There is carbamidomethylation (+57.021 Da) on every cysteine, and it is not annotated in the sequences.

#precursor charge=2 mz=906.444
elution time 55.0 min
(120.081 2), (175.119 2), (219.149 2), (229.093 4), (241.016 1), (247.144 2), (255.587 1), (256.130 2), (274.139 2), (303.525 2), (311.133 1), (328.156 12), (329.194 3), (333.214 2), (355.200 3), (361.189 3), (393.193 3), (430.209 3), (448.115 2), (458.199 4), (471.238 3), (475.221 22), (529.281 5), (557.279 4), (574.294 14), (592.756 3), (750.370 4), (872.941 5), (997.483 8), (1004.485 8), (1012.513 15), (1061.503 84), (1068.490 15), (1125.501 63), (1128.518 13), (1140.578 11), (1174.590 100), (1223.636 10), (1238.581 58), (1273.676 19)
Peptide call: FVNNVIGGENFIDM[+15.9949]AR
Probability: 99%
Calculated monoisotopic mass: 1810.8672 Da | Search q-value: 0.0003 | Source protein: Uncharacterized protein (CHLRE_02g141100v5, A8J0N1) | Position in protein: 384-399 | Protein's organism: Chlamydomonas reinhardtii | Neutral mass: 1810.873 Da | Residues whose order the peaks leave open: F1-V2, G8-D13, M14-A15
Labelled peaks:
| m/z | ion |
|---|---|
| 1174.59 | y11-CH4SO |
| 1061.50 | y10-CH4SO |
| 1125.50 | y10 |
| 1238.58 | y11 |
| 475.22 | b4 |
| 1068.49 | y9 |
| 574.29 | b5 |
| 750.37 | y6-H2O |
| 557.28 | b5-NH3 |
| 458.20 | b4-NH3 |
| 393.19 | y3 |
| 329.19 | y3-CH4SO |
| 361.19 | b3 |
| 219.15 | a2 |
| 247.14 | b2 |
| 120.08 | immonium F |
| 175.12 | y1 |

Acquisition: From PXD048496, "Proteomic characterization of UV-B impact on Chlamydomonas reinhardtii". The sample analysed here came from Chlamydomonas reinhardtii. Proteins were digested with trypsin. Spectra from Q Exactive HF.